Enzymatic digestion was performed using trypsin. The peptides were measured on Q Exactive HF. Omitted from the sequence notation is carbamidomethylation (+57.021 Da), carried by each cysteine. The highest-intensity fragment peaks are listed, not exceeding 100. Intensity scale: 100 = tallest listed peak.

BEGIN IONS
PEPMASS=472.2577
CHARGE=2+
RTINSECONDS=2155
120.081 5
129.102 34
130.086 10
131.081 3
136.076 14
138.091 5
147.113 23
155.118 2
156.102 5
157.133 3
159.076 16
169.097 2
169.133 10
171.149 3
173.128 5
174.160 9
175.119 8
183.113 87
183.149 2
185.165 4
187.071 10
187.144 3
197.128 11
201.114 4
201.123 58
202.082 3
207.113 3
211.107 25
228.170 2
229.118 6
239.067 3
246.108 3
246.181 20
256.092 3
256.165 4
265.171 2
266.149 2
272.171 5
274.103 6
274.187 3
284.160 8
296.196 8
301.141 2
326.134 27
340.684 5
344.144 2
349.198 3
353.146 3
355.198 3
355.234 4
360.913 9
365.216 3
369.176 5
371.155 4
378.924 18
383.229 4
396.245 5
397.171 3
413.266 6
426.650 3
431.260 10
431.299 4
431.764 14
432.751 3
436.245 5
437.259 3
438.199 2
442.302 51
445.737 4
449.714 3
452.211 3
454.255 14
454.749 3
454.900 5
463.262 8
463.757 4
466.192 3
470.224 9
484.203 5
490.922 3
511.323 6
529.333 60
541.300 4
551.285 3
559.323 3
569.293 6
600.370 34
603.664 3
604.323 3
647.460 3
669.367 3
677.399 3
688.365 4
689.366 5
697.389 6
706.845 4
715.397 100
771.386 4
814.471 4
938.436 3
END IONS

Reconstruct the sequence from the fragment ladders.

The 2+ precursor at m/z 472.2577 corresponds to a neutral mass of 942.501 Da.

y ions, from the C-terminus, starting at water plus a proton (19.018):
y1 147.113: +128.095 = K
y2 246.181: +99.068 = V
y4 442.302: +196.121 = possibly P + V
y5 529.333: +87.031 = S
y6 600.370: +71.037 = A
y7 715.397: +115.027 = D
y8 814.471: +99.074 = V
What remains between the final y ion and the whole peptide (MH+)? 129.04 = E

b ions: N-terminus first, starting mass one proton (1.007):
b2 229.118: +228.111 = possibly D + L/I, or E + V, or M + P
b3 344.144: +115.026 = D

These steps get as far as EVDAS[196.121 Da]VK, leaving the gaps open.

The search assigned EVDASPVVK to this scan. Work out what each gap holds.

196.121: PV, 196.121 by calculation
The peptide's calculated mass is 942.502 Da.

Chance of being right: 99%
Matched peaks: 129.102 is y1-H2O, 130.086 is y1-NH3, 131.081 is int. AS-CO, 147.113 is y1, 159.076 is int. AS, 169.133 is int. PV-CO, 187.071 is int. DA, 197.128 is int. PV, 201.123 is a2, 211.107 is b2-H2O, 228.170 is y2-H2O, 229.118 is b2, 246.181 is y2, 256.092 is int. DAS-H2O, 256.165 is y5-H2O^2+, 265.171 is y5^2+, 266.149 is int. SPV-H2O, 274.103 is int. DAS, 284.160 is int. SPV, 296.196 is int. PVV, 326.134 is b3-H2O, 344.144 is b3, 349.198 is y7-H2O^2+, 355.198 is int. ASPV, 371.155 is int. DASP, 383.229 is int. SPVV, 397.171 is b4-H2O, 442.302 is y4, 484.203 is b5-H2O, 511.323 is y5-H2O, 529.333 is y5, 600.370 is y6, 697.389 is y7-H2O, 715.397 is y7, 814.471 is y8